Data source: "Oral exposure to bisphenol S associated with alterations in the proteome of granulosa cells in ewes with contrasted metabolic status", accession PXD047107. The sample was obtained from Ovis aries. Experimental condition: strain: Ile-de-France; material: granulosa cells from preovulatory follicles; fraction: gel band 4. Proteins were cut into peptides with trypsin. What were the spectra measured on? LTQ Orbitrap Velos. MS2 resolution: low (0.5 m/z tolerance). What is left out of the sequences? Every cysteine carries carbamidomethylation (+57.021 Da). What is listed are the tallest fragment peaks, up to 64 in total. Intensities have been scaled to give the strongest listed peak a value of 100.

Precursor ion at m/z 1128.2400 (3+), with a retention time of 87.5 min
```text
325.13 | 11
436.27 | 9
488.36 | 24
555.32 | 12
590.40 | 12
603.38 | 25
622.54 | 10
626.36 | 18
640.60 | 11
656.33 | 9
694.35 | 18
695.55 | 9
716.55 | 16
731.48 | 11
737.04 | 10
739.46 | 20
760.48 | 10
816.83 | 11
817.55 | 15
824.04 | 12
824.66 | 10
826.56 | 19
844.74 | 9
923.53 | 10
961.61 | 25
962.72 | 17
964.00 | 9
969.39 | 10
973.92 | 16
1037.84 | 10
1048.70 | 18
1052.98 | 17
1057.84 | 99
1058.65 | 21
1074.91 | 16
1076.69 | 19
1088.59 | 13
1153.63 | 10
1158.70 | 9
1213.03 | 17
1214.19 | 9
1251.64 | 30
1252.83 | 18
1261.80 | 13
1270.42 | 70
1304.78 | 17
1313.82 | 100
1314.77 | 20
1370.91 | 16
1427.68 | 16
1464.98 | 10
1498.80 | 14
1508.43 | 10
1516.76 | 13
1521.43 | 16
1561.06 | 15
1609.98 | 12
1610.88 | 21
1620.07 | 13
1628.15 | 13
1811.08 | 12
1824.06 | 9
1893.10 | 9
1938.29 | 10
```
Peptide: ATVVCLISDFYPGSVNVVWKADGSTIN(+0.98)QNVK, 60%; else ATVVCLISDFYPGSVNVVWKADGSTINQN(+0.98)VK, 20%
Assigned peaks (best match):
  488.36 y4
  603.38 y5
  716.55 y6
  817.55 y7
  961.61 y9
  1076.69 y10
  731.48 y13^2
  1057.84 y20^2
  1213.03 y22^2
  1270.42 y23^2
  1313.82 y24^2
  1048.70 y20-H2O^2
  1304.78 y24-H2O^2
  626.36 b6-H2O
  739.46 b7-H2O
  826.56 b8-H2O
  1088.59 b10-H2O
  1251.64 b11-H2O
  1561.06 y14 or b29-NH3^2
  1609.98 b15 or b30-H2O^2
  962.72 y9 M+1
  1252.83 b11-H2O M+1